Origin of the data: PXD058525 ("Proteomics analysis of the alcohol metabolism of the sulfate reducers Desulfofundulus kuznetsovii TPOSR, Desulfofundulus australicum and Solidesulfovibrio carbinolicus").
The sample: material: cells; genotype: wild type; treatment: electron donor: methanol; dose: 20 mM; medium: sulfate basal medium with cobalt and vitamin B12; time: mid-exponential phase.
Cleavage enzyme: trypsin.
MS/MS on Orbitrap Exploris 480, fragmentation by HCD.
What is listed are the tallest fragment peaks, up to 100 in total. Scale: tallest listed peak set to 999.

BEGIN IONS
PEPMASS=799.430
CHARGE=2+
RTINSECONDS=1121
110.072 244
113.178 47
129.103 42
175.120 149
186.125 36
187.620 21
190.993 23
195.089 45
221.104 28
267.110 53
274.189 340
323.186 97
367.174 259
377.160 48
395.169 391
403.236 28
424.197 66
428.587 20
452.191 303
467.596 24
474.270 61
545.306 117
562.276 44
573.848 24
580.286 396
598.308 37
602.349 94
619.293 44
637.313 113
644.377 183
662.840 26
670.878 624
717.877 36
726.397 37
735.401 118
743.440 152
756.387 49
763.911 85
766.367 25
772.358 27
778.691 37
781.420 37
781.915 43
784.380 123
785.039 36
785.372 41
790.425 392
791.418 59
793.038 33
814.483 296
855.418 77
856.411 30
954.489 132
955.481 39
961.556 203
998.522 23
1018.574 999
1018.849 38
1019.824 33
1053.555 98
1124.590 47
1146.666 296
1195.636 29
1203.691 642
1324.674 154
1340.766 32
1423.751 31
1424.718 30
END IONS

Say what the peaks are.
175.120 → y1 +R
274.189 → y2 +V
403.236 → y3 +E
474.270 → y4 +A
545.306 → y5 +A
644.377 → y6 +V
743.440 → y7 +V
814.483 → y8 +A
961.556 → y9 +F
1018.574 → y10 +G
1146.666 → y11 +K
1203.691 → y12 +G
602.349 → y12(2+)
670.878 → y13(2+) +H
735.401 → y14(2+) +E
763.911 → y15(2+) +G
395.169 → b4
452.191 → b5 +G
580.286 → b6 +K
637.313 → b7 +G
784.380 → b8 +F
855.418 → b9 +A
954.489 → b10 +V
1053.555 → b11 +V
1124.590 → b12 +A
1195.636 → b13 +A
1324.674 → b14 +E
662.840 → b14(2+)
1423.751 → b15 +V
726.397 → y14-H2O(2+)
377.160 → b4-H2O
562.276 → b6-H2O
619.293 → b7-H2O
766.367 → b8-H2O
367.174 → a4
424.197 → a5
756.387 → a8
790.425 → prec-H2O(2+)
186.125 → int(GK)
195.089 → int(HG)
267.110 → int(EH)
323.186 → int(HGK)
110.072 → imm H

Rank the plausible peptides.
AGEHGKGFAVVAAEVR
How sure: 99%

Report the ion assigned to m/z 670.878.
m/z 670.878 is identified as y13(2+), representing the last 13 residues (HGKGFAVVAAEVR), charge 2+.